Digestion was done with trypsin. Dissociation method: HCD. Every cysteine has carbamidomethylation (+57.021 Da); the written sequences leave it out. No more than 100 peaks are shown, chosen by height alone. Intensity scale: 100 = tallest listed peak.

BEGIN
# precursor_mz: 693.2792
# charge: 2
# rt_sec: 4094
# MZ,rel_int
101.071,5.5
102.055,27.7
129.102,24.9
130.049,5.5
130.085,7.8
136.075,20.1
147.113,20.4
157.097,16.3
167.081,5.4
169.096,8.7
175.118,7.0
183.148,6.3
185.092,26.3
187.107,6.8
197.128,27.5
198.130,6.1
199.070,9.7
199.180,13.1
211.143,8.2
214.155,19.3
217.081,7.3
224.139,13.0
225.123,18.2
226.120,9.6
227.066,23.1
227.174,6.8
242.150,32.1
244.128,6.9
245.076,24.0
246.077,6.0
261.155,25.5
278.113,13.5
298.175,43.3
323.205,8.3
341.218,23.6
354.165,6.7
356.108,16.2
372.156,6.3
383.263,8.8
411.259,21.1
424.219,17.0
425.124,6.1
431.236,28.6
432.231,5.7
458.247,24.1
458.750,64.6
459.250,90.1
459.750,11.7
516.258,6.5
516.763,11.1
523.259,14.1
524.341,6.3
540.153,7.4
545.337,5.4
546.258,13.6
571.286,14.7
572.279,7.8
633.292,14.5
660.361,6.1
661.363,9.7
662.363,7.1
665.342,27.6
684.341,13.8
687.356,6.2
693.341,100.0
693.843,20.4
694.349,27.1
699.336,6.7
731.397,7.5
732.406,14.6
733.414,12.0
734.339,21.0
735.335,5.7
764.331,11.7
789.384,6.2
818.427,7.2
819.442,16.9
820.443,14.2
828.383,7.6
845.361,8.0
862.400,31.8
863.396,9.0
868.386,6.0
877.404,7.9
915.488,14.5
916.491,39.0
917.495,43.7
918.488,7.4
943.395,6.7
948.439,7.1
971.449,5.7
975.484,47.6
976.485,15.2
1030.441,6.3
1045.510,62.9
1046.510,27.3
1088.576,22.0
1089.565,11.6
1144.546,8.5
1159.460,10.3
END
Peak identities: 101.07 is immonium Q | 102.06 is immonium E | 129.10 is y(1)-H2O+ | 130.09 is y(1)-NH3+ | 136.08 is immonium Y | 147.11 is y(1)+ | 199.07 is a(2)+ | 227.07 is b(2)+ | 244.13 is y(2)-NH3+ | 261.16 is y(2)+ | 356.11 is b(3)+ | 424.22 is y(3)+ | 425.12 is b(4)-H2O+ | 540.15 is b(5)-H2O+ | 571.29 is y(4)+ | 699.34 is y(5)+ | 828.38 is y(6)+ | 1030.44 is y(8)+
Proposed peptides:
1. (pyro)-QDESDEQFYNK (probable, 90%)
Modified residues: cyclisation to pyroglutamate on the N-terminus
Formula: C59H80N14O25
Share of listed intensity explained: 15%
Backbone bonds with an ion: 8 of 10
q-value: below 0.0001
Precursor neutral mass: 1384.544 Da
Residues the ladder does not order: Q1-D2, S4-D5